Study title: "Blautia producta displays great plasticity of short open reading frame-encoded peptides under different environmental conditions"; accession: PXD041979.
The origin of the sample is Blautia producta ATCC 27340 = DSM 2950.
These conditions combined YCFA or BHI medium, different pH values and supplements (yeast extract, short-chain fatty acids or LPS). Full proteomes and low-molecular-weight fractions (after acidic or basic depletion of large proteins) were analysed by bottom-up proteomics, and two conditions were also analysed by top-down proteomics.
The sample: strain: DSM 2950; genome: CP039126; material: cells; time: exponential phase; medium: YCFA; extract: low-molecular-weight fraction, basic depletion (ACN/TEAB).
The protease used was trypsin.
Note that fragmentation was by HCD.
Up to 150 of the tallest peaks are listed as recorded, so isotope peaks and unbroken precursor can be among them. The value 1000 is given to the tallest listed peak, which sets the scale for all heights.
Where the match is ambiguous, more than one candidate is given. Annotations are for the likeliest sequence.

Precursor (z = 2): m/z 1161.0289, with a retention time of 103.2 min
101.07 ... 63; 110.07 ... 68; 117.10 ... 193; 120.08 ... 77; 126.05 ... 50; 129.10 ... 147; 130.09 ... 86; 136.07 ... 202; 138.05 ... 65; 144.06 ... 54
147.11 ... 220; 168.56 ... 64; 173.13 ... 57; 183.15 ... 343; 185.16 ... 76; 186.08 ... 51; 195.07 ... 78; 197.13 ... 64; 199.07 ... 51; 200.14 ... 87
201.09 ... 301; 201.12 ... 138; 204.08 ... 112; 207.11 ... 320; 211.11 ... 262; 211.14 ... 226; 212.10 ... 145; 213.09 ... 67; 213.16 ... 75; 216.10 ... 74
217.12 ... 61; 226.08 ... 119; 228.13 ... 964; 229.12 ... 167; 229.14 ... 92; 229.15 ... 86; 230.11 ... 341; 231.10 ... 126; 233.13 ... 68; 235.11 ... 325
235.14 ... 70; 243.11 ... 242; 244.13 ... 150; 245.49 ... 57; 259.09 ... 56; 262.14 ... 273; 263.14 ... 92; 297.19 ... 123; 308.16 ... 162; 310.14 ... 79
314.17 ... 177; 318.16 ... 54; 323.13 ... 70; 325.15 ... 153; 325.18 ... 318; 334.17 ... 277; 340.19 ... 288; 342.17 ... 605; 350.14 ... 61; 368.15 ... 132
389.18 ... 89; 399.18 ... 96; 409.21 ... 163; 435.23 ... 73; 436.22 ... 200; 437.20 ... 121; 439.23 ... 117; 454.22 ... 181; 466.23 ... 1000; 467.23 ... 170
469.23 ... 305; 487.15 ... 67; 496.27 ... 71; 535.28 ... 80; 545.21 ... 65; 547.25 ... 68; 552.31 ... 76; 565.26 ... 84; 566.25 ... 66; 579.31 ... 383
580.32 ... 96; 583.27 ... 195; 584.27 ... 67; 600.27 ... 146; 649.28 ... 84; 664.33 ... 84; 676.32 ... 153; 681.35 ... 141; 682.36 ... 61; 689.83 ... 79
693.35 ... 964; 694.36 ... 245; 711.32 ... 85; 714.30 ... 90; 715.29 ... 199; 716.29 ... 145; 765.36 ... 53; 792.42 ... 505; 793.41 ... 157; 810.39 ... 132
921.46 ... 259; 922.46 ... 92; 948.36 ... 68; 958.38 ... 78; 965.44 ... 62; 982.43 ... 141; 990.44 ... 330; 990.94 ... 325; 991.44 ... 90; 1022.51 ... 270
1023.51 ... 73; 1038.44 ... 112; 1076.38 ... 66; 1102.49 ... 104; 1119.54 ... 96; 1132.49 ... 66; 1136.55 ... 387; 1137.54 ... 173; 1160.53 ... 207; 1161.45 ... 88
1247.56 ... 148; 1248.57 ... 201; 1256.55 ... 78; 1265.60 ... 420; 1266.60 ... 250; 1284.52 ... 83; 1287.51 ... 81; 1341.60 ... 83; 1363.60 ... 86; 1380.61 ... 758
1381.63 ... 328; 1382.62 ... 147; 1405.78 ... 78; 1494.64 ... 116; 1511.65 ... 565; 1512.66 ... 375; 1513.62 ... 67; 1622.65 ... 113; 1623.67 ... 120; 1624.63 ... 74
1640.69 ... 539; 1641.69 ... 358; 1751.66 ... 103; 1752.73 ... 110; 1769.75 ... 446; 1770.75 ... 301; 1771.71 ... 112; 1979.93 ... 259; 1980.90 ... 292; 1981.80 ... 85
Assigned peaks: 147.11 y1 +K, 262.14 y2 +D, 409.21 y3 +F, 466.23 y4 +G, 579.31 y5 +L, 693.35 y6 +N, 792.42 y7 +V, 921.46 y8 +E, 1022.51 y9 +T, 1136.55 y10 +N, 1265.60 y11 +E, 1380.61 y12 +D, 1511.65 y13 +M, 1640.69 y14 +E, 1769.75 y15 +E, 990.44 y17^2+ +PI, 228.13 b2 +VQ, 342.17 b3 +N, 439.23 b4 +P, 552.31 b5 +I, 681.35 b6 +E, 810.39 b7 +E, 129.10 y1-18, 130.09 y1-17, 244.13 y2-18, 676.32 y6-17, 1248.57 y11-17, 1363.60 y12-17, 1494.64 y13-17, 1752.73 y15-17, 1102.49 y19-18^2+, 211.11 b2-17, 325.15 b3-17, 535.28 b5-17, 664.33 b6-17, 1038.44 b9-18, 200.14 a2, 183.15 int PI-28, 201.12 int EV-28, 211.14 int PI, 212.10 int NP, 213.09 int TE-18, 216.10 int NT, 229.12 int EV, 231.10 int TE, 243.11 int QN, 259.09 int EE, 325.18 int NPI, 340.19 int PIE, 454.22 int NPIE, 469.23 int PIEE, 600.27 int PIEEM, 715.29 int PIEEMD, 101.07 immonium Q, 120.08 immonium F, 229.14 b2 M+1, 263.14 y2 M+1, 467.23 y4 M+1, 580.32 y5 M+1, 682.36 b6 M+1, 694.36 y6 M+1, 716.29 int PIEEMD M+1, 922.46 y8 M+1, 990.94 y17^2+ M+1, 991.44 y17^2+ M+2, 1023.51 y9 M+1, 1266.60 y11 M+1, 1381.63 y12 M+1, 1382.62 y12 M+2, 1512.66 y13 M+1, 1641.69 y14 M+1, 1770.75 y15 M+1
Peptide: VQNPIEEMDENTEVNLGFDK
Posterior probability: 99%
Modifications: none
Molecular formula: C98H153N25O38S
Bonds covered: 18 of 19
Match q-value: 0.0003
From protein: SEC-C domain-containing protein (GXM18_21235, A0ABX6JCP6)
Protein positions: 78-97
Protein's organism: Blautia producta